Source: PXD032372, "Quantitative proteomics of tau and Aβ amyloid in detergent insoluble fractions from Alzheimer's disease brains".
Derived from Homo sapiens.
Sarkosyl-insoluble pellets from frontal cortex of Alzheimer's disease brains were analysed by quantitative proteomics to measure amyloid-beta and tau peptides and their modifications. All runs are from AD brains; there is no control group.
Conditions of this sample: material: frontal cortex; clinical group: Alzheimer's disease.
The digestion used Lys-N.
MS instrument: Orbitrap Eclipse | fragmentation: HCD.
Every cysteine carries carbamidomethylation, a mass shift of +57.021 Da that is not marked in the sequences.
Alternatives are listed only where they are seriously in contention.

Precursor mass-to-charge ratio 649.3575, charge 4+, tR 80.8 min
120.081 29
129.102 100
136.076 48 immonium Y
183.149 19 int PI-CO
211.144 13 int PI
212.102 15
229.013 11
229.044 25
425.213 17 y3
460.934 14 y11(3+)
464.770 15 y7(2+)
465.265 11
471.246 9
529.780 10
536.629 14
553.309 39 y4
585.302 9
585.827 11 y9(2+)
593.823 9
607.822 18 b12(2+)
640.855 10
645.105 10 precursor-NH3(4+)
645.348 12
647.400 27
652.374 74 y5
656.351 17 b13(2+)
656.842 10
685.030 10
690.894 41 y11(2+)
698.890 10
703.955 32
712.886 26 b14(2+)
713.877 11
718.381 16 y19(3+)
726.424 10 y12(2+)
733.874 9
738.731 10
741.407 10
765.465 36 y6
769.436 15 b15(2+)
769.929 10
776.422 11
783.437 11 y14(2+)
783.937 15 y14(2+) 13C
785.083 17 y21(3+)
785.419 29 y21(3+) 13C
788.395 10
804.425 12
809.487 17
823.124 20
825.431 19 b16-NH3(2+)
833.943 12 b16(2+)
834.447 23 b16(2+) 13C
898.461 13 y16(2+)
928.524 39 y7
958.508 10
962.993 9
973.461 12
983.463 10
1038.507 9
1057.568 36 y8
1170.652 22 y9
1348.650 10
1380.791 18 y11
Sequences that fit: {"KLSITKQDDGGAPILEYIVKYRS": 0.99}
PTMs: none
Mass error: -4.1 ppm
Matched intensity: 57%
Bonds covered: 14 of 22
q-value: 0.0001
Protein's organism: Homo sapiens
Measured neutral mass: 2593.401 Da
Order taken from the database: K1-L2, S3-I4, T5-Q7, Y21-S23